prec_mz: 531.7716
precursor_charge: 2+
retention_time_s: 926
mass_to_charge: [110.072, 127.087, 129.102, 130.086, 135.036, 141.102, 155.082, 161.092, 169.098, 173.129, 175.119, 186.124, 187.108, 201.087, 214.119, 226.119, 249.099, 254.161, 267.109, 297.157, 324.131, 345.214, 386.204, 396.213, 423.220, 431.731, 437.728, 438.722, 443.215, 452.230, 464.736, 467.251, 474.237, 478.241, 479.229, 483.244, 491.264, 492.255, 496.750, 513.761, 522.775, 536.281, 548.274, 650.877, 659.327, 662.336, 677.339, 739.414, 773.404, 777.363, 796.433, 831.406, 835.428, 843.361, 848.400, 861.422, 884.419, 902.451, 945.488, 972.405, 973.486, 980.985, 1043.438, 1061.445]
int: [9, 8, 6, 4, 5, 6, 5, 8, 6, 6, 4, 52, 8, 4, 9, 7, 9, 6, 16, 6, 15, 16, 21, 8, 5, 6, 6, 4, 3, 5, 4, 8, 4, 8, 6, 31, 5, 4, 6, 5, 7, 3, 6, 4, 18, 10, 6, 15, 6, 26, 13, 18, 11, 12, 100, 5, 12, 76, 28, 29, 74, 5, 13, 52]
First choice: (ac)-SHGPKQPGAAA
Confidence: high, 99%
Modifications: acetylation on the N-terminus
Formula: C45H71N15O15
Matched intensity: 41%
Protein: SWI/SNF-related matrix-associated actin-dependent regulator of chromatin subfamily E member 1-related (HMG20B, Q9P0W2)
Residues: 2-12
Stretches of unproven order: P4-Q6, P7-G8
Interpreted peaks:
161.092: y2
386.204: y5
739.414: y8
796.433: y9
467.251: y10++
267.109: b2
324.131: b3
677.339: b6
831.406: b8
902.451: b9
973.486: b10
214.119: y3-H2O
249.099: b2-H2O
659.327: b6-H2O
443.215: b9-NH3++
478.241: b10-H2O++
945.488: a10
226.119: int(PGA)
297.157: int(PGAA)
110.072: imm. H

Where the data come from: Source organism: Homo sapiens. Was there a digestion step? No, the peptides were measured without protease treatment. Data were collected on Orbitrap Ascend.